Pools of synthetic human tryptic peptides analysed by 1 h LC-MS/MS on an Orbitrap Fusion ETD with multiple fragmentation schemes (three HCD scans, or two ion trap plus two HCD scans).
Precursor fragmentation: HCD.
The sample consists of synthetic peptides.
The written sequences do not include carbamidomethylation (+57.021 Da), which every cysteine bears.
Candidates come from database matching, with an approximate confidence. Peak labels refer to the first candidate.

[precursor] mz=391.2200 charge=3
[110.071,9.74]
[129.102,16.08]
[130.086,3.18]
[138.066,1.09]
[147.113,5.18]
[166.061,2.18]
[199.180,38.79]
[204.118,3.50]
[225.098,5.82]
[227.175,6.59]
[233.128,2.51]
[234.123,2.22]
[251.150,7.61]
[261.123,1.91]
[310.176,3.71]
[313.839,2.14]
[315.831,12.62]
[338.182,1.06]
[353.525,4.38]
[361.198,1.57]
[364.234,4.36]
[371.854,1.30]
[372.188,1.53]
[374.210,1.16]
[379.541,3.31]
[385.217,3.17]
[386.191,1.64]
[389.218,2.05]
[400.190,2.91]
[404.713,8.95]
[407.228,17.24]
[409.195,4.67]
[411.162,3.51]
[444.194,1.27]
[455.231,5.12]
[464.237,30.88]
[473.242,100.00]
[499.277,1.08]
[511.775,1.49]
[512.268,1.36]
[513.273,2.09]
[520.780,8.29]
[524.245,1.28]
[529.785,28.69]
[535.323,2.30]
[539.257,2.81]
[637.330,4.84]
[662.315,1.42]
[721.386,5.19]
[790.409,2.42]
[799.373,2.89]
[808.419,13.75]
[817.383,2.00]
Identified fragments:
| m/z | ion |
|---|---|
| 473.242 | y(8)++ |
| 199.180 | a(2)+ |
| 464.237 | y(8)-H2O++ |
| 529.785 | y(9)++ |
| 407.228 | y(3)+ |
| 129.102 | y(1)-H2O+ |
| 808.419 | y(7)+ |
| 315.831 | y(8)+++ |
| 110.071 | imm H |
| 404.713 | y(7)++ |
| 520.780 | y(9)-H2O++ |
| 251.150 | int. IH |
| 227.175 | b(2)+ |
| 225.098 | int. HS |
| 721.386 | y(6)+ |
| 147.113 | y(1)+ |
| 637.330 | b(6)+ |
| 353.525 | y(9)+++ |
| 364.234 | b(3)+ |
| 310.176 | y(2)+ |
| 411.162 | int. HSGE |
| 204.118 | y(3)++ |
| 130.086 | y(1)-NH3+ |
| 385.217 | parent-H2O+++ |
| 233.128 | int. PY-CO |
| 790.409 | y(7)-H2O+ |
| 535.323 | y(4)+ |
| 513.273 | b(9)++ |
| 389.218 | y(3)-H2O+ |
| 261.123 | int. PY |
| 361.198 | y(6)++ |
| 374.210 | b(7)-H2O++ |
| 338.182 | int. IHS |
Top candidate: LIHSGEKPYK (99%)
Modifications: none; Elemental formula: C54H86N14O15; Calculated monoisotopic mass: 1170.6397 Da; Error: -1.3 ppm; Matched intensity: 89%; Observed mass: 1170.638 Da; Stretches of unproven order: G5-E6